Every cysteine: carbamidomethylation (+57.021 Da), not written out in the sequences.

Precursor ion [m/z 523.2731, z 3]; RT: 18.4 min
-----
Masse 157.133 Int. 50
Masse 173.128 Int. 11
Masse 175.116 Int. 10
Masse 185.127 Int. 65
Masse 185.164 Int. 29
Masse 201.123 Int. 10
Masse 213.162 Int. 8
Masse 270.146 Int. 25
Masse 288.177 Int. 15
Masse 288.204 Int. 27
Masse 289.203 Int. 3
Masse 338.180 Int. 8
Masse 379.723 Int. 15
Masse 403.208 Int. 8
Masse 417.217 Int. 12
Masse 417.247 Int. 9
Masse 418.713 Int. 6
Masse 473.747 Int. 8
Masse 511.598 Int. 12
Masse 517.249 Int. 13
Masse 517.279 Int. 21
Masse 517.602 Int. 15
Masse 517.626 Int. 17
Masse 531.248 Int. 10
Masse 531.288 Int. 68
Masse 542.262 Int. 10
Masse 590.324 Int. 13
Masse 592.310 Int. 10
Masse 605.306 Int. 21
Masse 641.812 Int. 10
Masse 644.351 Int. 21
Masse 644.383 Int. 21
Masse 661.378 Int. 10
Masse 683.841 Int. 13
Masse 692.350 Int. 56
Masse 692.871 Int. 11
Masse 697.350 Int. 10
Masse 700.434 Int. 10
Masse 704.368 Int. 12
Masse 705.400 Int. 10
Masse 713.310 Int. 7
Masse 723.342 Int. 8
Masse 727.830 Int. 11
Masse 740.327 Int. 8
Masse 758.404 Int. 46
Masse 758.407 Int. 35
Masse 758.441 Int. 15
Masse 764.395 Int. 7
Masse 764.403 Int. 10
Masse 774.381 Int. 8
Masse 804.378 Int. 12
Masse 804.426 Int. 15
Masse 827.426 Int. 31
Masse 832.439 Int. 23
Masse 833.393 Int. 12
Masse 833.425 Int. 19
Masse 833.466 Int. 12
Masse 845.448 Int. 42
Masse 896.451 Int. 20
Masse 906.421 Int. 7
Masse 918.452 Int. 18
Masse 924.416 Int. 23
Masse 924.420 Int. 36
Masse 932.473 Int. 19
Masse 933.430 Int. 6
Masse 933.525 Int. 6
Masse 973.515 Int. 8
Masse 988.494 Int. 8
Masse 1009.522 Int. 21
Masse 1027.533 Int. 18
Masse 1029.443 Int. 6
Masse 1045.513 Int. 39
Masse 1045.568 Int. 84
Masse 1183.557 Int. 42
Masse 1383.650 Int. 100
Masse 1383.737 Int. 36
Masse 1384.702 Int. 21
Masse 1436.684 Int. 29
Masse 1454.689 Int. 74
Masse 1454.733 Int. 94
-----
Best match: LATVHQNCINELR (prob. 99%)
Mods: only the fixed ones
Share of listed intensity explained: 34%
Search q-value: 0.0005
Protein: WD domain, G-beta repeat protein (X801_09639, A0A1S8WJE5)
Location: 330-342
Observed mass: 1566.797 Da
Order taken from the database: H5-Q6
Peak identities:
- y1, 175.116
- y2, 288.204
- y3, 417.247
- y4, 531.288
- y5, 644.383
- y7, 918.452
- y9, 1183.557
- y10^2, 641.812
- y11^2, 692.350
- y12, 1454.733
- b2, 185.127
- b7, 764.403
- b8, 924.420
- b12^2, 697.350
- y11-17^2, 683.841
- y12-18, 1436.684
- b8-18, 906.421
- a2, 157.133
- p-17^3, 517.602
- int TVH, 338.180

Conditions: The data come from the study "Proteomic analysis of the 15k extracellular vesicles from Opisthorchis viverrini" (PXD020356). This sample is of Opisthorchis viverrini origin. The study characterises the proteome of the larger extracellular vesicles (microvesicles pelleting at 15,000 g) released by the liver fluke Opisthorchis viverrini. Vesicles were split into surface-exposed peptides, luminal cargo and membrane-associated proteins, and each fraction was analysed by LC-MS/MS. Sample conditions: material: extracellular vesicles pelleting at 15,000 g (microvesicles); extract: EV cargo (luminal) proteins. Proteins were digested with trypsin. MS/MS acquired on TripleTOF 6600.